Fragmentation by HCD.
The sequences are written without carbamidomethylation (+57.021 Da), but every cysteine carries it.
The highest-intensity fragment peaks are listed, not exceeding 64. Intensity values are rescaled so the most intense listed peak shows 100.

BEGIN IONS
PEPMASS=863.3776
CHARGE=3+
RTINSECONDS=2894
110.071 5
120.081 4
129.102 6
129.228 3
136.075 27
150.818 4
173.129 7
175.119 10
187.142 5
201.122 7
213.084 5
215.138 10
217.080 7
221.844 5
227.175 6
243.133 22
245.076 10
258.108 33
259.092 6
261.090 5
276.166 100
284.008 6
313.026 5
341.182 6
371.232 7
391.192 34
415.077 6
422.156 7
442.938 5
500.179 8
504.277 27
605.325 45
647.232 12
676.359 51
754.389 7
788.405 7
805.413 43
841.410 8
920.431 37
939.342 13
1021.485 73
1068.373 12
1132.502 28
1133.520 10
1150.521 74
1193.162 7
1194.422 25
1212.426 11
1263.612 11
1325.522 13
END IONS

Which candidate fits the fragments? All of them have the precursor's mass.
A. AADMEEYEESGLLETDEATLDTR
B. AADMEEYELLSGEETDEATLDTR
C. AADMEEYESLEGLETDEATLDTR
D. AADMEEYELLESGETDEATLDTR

Option A.

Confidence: very strong
Fragment annotation: y1 +R (175.119), y2 +T (276.166), y3 +D (391.192), y4 +L (504.277), y5 +T (605.325), y6 +A (676.359), y7 +E (805.413), y8 +D (920.431), y9 +T (1021.485), y10 +E (1150.521), y11 +L (1263.612), b3 +AAD (258.108), b6 +MEE (647.232), b8 +YE (939.342), b9 +E (1068.373), b11 +SG (1212.426), b12 +L (1325.522), y10-18 (1132.502), b5-18 (500.179), b11-18 (1194.422), int(TL-28) (187.142), int(TL) (215.138), int(ES) (217.080), int(LL) (227.175), int(LE) (243.133), int(DE) (245.076), int(EE) (259.092), int(ME) (261.090), int(EEY) (422.156), imm(Y) (136.075)